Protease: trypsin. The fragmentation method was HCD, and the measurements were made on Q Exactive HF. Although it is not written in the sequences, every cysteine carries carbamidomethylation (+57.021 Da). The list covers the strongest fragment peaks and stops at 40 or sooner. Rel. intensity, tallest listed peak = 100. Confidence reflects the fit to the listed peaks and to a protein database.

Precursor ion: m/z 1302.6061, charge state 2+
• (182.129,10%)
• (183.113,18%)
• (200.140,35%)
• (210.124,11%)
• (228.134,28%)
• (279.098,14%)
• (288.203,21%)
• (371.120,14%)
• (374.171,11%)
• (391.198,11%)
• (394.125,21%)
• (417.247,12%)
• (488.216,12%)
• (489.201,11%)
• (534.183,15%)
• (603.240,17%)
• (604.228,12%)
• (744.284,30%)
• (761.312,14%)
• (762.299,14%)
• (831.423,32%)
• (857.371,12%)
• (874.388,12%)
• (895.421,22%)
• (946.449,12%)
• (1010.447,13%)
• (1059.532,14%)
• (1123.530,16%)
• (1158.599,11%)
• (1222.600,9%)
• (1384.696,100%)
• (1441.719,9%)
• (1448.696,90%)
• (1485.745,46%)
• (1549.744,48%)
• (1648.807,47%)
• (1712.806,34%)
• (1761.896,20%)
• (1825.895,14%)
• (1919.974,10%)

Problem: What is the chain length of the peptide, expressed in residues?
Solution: A total of 22 residues.

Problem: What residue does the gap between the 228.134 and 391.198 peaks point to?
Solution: The gap amounts to 163.064; the matching residue is tyrosine (Y) at residue mass 163.063.

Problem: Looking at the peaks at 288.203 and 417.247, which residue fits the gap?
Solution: The two peaks differ by 129.044; this matches glutamate (E), residue mass 129.043.

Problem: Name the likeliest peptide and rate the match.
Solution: QVYDDGTLYTPEVLDM[Oxidation]TTEELR - confident

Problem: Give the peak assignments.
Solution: {"288.20": "y2+", "417.25": "y3+", "895.42": "y7+", "1010.45": "y8+", "1123.53": "y9+", "1222.60": "y10+", "1448.70": "y12+", "1549.74": "y13+", "1712.81": "y14+", "1825.90": "y15+", "228.13": "b2+", "391.20": "b3+", "831.42": "y7-CH4SO+", "946.45": "y8-CH4SO+", "1059.53": "y9-CH4SO+", "1158.60": "y10-CH4SO+", "1384.70": "y12-CH4SO+", "1485.75": "y13-CH4SO+", "1648.81": "y14-CH4SO+", "1761.90": "y15-CH4SO+", "1919.97": "y17-CH4SO+", "210.12": "b2-H2O+", "374.17": "b3-NH3+", "488.22": "b4-H2O+", "489.20": "b4-NH3+", "603.24": "b5-H2O+", "604.23": "b5-NH3+", "761.31": "b7-H2O+", "762.30": "b7-NH3+", "874.39": "b8-H2O+", "200.14": "a2+", "279.10": "int YD", "394.13": "int YDD"}

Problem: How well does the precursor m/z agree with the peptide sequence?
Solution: With a calculated m/z of 1302.6047, the error comes to +1.1 ppm.

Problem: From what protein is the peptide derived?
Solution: Large ribosomal subunit protein uL10 (rplp-0, Q93572, Caenorhabditis elegans), residues 191 to 212.

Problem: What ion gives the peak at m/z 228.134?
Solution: It is b2+ at m/z 228.134: the first 2 residues (QV), charge 1+.

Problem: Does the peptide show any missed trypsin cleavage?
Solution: No missed sites.